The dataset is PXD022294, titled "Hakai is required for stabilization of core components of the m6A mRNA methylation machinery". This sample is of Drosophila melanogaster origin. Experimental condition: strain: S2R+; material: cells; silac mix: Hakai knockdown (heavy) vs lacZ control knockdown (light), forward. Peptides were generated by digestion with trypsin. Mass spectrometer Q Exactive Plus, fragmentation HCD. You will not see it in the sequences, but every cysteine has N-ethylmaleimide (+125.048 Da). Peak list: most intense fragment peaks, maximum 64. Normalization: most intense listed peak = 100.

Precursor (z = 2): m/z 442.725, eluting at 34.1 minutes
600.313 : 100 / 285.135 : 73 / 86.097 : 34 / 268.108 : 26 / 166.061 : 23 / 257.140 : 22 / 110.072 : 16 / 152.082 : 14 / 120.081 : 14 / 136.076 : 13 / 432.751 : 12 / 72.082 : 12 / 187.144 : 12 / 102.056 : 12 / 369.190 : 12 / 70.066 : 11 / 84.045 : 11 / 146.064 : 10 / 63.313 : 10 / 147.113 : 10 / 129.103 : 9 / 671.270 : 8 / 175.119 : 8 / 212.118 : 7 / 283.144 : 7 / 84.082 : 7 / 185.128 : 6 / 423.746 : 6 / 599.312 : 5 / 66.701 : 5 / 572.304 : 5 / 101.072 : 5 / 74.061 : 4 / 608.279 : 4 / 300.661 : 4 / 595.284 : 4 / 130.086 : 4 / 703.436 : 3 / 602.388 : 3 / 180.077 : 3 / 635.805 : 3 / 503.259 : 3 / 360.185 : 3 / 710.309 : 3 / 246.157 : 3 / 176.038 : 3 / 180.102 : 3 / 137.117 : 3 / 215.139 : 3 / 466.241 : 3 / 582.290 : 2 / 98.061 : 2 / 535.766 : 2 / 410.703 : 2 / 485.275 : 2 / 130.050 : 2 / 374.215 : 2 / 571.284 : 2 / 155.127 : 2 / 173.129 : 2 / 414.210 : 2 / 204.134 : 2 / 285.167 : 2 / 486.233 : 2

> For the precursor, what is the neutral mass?
883.435 Da, from (m/z − 1.00728) × 2.

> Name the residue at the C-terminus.
Arginine, i.e. R.

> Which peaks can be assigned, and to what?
{"185.128": "y1+", "503.259": "y4+", "600.313": "y5+", "300.661": "y5++", "369.190": "y6++", "285.135": "b2+", "486.233": "y4-NH3+", "257.140": "a2+", "70.066": "imm(P)", "110.072": "imm(H)", "120.081": "imm(F)"}

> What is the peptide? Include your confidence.
FHPNFGR(+10)
Est. probability: 95%